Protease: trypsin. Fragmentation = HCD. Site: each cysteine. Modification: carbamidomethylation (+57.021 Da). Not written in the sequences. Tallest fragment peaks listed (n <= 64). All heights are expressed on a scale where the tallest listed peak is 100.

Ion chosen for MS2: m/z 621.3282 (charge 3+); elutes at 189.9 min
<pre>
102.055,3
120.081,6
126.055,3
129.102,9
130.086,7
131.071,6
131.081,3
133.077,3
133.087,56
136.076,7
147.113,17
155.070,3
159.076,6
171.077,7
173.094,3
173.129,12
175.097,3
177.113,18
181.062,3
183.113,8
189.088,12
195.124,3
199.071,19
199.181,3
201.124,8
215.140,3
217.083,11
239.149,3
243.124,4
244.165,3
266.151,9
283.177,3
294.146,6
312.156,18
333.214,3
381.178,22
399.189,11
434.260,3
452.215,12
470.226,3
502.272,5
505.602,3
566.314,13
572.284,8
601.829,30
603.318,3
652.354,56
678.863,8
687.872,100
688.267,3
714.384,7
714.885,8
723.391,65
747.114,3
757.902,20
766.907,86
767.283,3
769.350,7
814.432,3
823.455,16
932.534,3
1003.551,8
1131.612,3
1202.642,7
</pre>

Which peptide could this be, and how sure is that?
ESLSAATAQAAERAATSVK [confident, 99%]

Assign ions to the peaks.
y1 = 147.113 | y3 = 333.214 | y4 = 434.260 | y10 = 1003.551 | y11 = 1131.612 | y11++ = 566.314 | y12 = 1202.642 | y12++ = 601.829 | y13++ = 652.354 | y14++ = 687.872 | y15++ = 723.391 | y16++ = 766.907 | y17++ = 823.455 | b2 = 217.083 | y1-H2O = 129.102 | y1-NH3 = 130.086 | y14-H2O++ = 678.863 | y15-H2O++ = 714.384 | y15-NH3++ = 714.885 | y16-H2O++ = 757.902 | b2-H2O = 199.071 | b3-H2O = 312.156 | b4-H2O = 399.189 | b5-H2O = 470.226 | a1 = 102.055 | a2 = 189.088 | int(SA-CO) = 131.081 | int(SA) = 159.076 | int(AT) = 173.094 | int(SL-CO) = 173.129 | int(SL-H2O) = 183.113 | int(SL) = 201.124

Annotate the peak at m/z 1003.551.
At m/z 1003.551 the ion is y10, which denotes the last 10 residues (AAERAATSVK), charge 1+.

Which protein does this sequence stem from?
Intermembrane lipid transfer protein VPS13C (VPS13C, Q709C8), residues 1212 to 1230.

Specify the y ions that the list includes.
y1, y3, y4, y10, y11, y12, y13, y14, y15, y16 and y17.